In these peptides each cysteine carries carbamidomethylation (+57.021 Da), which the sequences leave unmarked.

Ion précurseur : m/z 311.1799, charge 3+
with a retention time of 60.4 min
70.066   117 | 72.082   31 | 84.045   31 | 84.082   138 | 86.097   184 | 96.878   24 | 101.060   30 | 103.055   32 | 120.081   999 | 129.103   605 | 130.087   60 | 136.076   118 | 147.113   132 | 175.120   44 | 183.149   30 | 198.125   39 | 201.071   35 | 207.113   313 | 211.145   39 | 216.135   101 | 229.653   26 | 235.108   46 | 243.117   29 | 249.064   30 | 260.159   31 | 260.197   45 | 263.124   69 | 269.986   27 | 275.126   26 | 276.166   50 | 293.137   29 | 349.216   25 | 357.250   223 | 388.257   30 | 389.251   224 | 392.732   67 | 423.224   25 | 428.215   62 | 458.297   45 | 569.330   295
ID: FSKPDPLK
How sure: 0.99
Other possibilities: none close
Modified residues: none
Chemical formula: C44H70N10O12
Precursor error: +0.4 ppm
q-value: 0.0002
Protein: Phosphatidylinositol-3-phosphatase SAC1 (SAC1, P32368)
Taxon: Saccharomyces cerevisiae
Precursor neutral mass: 930.518 Da
Interpreted peaks:
70.066   117 <imm. P> | 72.082   31 <none> | 84.045   31 <none> | 84.082   138 <imm. K-NH3> | 86.097   184 <imm. L/I> | 96.878   24 <none> | 101.060   30 <none> | 103.055   32 <none> | 120.081   999 <imm. F> | 129.103   605 <y1-H2O> | 130.087   60 <y1-NH3> | 136.076   118 <none> | 147.113   132 <y1> | 175.120   44 <none> | 183.149   30 <int(PL-CO)> | 198.125   39 <int(SK-H2O)> | 201.071   35 <none> | 207.113   313 <a2> | 211.145   39 <int(PL)> | 216.135   101 <int(SK)> | 229.653   26 <none> | 235.108   46 <b2> | 243.117   29 <none> | 249.064   30 <none> | 260.159   31 <none> | 260.197   45 <y2> | 263.124   69 <none> | 269.986   27 <none> | 275.126   26 <none> | 276.166   50 <y5-H2O++> | 293.137   29 <none> | 349.216   25 <y6++> | 357.250   223 <y3> | 388.257   30 <none> | 389.251   224 <none> | 392.732   67 <y7++> | 423.224   25 <int(PDPL)> | 428.215   62 <int(SKPD)> | 458.297   45 <none> | 569.330   295 <y5>

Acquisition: The sample is from Saccharomyces cerevisiae. Sample details: treatment: anti-FLAG pull-down (bait Xrn1-FLAG); extract: SDS-PAGE in-gel tryptic digest. The digestion used trypsin. Recorded with HCD fragmentation (instrument: Q Exactive).